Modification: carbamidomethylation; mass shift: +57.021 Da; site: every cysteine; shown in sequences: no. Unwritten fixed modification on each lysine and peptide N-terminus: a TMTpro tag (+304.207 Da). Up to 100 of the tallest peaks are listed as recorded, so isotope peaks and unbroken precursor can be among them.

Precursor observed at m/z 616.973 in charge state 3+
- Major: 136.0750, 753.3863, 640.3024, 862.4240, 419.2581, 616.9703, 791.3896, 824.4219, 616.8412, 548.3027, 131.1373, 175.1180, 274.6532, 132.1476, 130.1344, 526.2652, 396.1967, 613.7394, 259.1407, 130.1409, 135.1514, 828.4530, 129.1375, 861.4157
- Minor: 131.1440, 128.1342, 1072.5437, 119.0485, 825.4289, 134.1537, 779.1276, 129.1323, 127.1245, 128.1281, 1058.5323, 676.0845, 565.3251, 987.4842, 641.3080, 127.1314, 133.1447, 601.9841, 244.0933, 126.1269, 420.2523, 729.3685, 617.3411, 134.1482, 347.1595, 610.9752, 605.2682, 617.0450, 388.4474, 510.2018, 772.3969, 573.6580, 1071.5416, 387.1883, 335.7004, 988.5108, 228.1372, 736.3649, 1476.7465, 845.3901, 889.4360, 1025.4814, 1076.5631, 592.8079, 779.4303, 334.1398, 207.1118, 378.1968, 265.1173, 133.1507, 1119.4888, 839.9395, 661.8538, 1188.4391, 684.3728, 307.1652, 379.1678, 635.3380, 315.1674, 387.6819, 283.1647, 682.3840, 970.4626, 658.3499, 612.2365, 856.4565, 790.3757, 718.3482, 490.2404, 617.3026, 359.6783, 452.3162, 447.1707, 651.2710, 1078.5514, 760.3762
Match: NEQDAYAINSYTR, firm, 99%
PTMs: only the fixed ones
Calculated mass: 1847.8974 Da
Share of listed intensity explained: 64%
Cleavages seen: 9 of 12
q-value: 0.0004
Protein match: Acetyl-CoA acetyltransferase, mitochondrial (ACAT1, P24752)
Location: 209-221
Measured neutral mass: 1847.897 Da
Residues the ladder does not order: Q3-D4, S10-T12
Peak identities: 126.1269 = reporter; 127.1245 = reporter; 127.1314 = reporter; 128.1281 = reporter; 128.1342 = reporter; 129.1323 = reporter; 129.1375 = reporter; 130.1344 = reporter; 130.1409 = reporter; 131.1373 = reporter; 131.1440 = reporter; 132.1476 = reporter; 133.1447 = reporter; 133.1507 = reporter; 134.1482 = reporter; 134.1537 = reporter; 135.1514 = reporter; 136.0750 = Imm-Y; 175.1180 = y1; 244.0933 = int QD; 259.1407 = y2-17; 265.1173 = int YT; 315.1674 = int INS; 419.2581 = b1; 526.2652 = y4; 548.3027 = b2; 610.9752 = parent-18^3; 616.9703 = parent^3; 617.3026 = parent^3 M+1; 640.3024 = y5; 641.3080 = y5 M+1; 658.3499 = b3-18; 736.3649 = y6-17; 753.3863 = y6; 791.3896 = b4; 824.4219 = y7; 825.4289 = y7 M+1; 845.3901 = b5-17; 862.4240 = b5; 970.4626 = y8-17; 987.4842 = y8; 1025.4814 = b6; 1058.5323 = y9

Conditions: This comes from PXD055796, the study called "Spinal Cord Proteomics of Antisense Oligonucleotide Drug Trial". The analysed material came from Homo sapiens. The proteins underwent trypsin digestion. Spectra from Orbitrap Astral, fragmentation method HCD.